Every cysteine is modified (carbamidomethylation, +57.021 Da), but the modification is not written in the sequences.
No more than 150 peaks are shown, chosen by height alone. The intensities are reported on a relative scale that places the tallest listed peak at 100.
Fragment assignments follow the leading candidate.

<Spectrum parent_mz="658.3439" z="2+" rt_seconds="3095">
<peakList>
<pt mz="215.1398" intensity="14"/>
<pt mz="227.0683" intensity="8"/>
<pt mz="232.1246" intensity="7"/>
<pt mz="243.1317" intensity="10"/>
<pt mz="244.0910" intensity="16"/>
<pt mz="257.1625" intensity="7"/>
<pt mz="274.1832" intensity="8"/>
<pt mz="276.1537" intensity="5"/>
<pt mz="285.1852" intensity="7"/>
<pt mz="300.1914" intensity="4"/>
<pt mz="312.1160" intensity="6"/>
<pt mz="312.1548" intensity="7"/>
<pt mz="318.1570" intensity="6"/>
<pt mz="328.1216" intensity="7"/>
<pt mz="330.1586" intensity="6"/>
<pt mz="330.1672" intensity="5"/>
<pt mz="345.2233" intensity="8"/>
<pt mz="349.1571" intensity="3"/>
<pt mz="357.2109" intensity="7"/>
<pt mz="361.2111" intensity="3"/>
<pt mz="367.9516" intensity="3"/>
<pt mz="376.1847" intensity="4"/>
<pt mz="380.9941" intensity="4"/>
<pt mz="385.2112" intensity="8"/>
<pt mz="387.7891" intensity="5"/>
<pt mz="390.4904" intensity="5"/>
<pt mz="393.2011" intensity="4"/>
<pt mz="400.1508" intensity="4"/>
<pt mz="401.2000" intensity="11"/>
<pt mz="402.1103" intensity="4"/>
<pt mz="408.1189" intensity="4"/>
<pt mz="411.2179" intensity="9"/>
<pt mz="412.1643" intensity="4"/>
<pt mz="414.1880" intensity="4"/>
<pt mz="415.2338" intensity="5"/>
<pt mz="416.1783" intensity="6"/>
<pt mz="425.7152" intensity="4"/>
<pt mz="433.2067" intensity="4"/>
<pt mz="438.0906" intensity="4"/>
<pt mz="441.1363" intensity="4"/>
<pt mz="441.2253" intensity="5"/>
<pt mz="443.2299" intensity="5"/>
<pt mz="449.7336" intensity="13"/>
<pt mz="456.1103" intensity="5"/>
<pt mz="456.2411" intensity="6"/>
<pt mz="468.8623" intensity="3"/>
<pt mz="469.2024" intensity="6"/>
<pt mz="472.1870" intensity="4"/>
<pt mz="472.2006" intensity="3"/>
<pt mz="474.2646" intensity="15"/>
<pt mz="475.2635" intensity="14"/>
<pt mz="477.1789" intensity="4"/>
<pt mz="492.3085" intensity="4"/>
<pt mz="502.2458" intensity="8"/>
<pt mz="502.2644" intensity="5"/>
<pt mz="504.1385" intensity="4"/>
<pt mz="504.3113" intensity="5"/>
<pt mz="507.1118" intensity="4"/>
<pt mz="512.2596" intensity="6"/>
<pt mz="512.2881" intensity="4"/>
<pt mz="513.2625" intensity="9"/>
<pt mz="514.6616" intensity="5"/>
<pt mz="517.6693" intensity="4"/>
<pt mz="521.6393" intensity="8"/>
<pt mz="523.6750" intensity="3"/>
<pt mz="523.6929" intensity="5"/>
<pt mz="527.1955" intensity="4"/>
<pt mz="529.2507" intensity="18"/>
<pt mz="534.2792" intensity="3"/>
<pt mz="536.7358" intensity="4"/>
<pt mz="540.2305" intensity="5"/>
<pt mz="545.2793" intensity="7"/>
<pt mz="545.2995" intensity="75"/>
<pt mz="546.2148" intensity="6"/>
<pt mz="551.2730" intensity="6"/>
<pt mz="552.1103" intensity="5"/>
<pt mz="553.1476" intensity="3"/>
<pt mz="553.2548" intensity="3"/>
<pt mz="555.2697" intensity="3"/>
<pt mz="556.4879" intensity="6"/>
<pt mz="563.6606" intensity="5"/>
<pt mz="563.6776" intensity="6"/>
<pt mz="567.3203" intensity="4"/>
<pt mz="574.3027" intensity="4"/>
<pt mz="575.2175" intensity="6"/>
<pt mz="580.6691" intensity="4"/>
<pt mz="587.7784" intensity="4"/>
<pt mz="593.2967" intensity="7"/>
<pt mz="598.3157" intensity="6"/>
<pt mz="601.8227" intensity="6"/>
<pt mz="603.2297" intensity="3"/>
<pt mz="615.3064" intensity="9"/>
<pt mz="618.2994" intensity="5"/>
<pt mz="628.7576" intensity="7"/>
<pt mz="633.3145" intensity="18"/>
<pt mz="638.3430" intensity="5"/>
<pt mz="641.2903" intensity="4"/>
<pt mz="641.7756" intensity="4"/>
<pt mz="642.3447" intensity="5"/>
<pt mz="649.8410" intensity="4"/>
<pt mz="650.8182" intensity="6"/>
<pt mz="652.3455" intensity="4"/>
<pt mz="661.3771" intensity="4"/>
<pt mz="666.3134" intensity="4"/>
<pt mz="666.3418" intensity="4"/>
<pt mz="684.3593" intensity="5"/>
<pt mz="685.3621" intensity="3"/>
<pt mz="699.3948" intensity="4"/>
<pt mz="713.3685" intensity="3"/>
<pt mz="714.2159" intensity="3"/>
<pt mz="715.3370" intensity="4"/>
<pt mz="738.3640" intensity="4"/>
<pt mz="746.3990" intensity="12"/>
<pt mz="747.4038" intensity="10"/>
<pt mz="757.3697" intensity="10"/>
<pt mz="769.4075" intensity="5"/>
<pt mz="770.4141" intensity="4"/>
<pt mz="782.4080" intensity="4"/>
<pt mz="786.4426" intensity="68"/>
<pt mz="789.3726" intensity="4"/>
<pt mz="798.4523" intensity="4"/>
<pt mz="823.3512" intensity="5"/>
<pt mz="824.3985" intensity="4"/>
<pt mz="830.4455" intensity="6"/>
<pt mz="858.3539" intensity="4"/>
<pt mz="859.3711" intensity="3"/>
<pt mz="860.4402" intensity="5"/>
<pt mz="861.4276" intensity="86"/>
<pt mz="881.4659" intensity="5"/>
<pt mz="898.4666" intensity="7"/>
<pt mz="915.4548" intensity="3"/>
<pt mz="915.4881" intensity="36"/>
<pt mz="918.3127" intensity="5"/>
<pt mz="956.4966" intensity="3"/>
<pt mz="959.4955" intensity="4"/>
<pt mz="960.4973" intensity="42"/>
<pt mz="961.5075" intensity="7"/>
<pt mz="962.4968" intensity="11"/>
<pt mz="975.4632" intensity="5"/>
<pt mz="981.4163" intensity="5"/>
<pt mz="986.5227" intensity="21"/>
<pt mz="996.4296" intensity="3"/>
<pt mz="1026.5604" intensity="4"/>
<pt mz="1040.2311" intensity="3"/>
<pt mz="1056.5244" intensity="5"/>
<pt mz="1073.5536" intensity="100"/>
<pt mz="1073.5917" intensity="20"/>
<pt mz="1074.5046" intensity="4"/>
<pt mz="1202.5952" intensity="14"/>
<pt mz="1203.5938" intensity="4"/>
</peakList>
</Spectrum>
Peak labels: y2 = 274.1832; y3 = 345.2233; y4 = 474.2646; y5 = 545.2995; y7 = 786.4426; y8 = 915.4881; y9 = 986.5227; y10 = 1073.5536; y11 = 1202.5952; b2 = 243.1317; b3 = 330.1672; b4 = 401.2000; y2-17 = 257.1625; y7-17 = 769.4075; y7-17^2 = 385.2112; y8-17 = 898.4666; y8-17^2 = 449.7336; y10-17 = 1056.5244; y11-17^2 = 593.2967; b3-18 = 312.1548; a2 = 215.1398; int SAEQ = 416.1783; y7-17 iso1 = 770.4141; y11 iso1 = 1203.5938
Ranked matches: {"LESAEQLAEAVR": "confident, 99%"}
PTMs: none | Monoisotopic mass: 1314.6779 Da | Error: -3.6 ppm | Intensity explained: 36% | Bonds covered: 9 of 11 | From protein: eEF1A lysine and N-terminal methyltransferase (METTL13, A5PK19) | Location: 236-247

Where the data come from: The sample originates from Bos taurus. The digestion used trypsin. For these measurements the instrument was timsTOF Pro.